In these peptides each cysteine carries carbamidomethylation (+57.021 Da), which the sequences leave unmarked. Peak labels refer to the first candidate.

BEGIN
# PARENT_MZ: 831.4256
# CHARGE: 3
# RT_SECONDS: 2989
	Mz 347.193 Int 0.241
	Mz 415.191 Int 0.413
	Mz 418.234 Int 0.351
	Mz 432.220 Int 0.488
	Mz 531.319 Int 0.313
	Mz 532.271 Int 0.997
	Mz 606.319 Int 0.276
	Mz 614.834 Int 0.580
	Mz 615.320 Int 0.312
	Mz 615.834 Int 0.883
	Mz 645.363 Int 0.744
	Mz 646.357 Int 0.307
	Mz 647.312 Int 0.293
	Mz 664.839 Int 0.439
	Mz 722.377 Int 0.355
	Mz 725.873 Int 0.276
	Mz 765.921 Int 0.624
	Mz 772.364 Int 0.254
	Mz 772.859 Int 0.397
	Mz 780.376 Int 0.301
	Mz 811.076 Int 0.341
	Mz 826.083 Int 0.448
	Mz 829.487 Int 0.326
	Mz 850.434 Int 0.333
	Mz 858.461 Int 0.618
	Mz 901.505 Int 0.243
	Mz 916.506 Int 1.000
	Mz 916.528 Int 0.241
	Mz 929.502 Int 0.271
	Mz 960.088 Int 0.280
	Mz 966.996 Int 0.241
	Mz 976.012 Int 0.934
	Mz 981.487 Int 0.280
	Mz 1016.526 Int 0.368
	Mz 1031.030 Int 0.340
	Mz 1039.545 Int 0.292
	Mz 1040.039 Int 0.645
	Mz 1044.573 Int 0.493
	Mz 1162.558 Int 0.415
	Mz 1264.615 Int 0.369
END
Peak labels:
  415.191 b4-NH3
  432.220 b4
  647.312 b6
  966.996 y18^2
  1031.030 y19^2
ID: NGFIQSLKDDP[+15.9949]SQSTNVLGEAKK
Estimated confidence: doubtful, 25%
Alternative assignments: none found
Measured neutral mass: 2491.255 Da

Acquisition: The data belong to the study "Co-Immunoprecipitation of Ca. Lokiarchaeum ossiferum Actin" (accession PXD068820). Biological source: Candidatus Lokiarchaeum ossiferum. Experimental condition: material: formaldehyde-crosslinked cell lysate; treatment: anti-Lokiactin antibody pull-down; extract: immunoprecipitation, on-bead digest. Proteins were subjected to digestion with trypsin. The data come from timsTOF HT.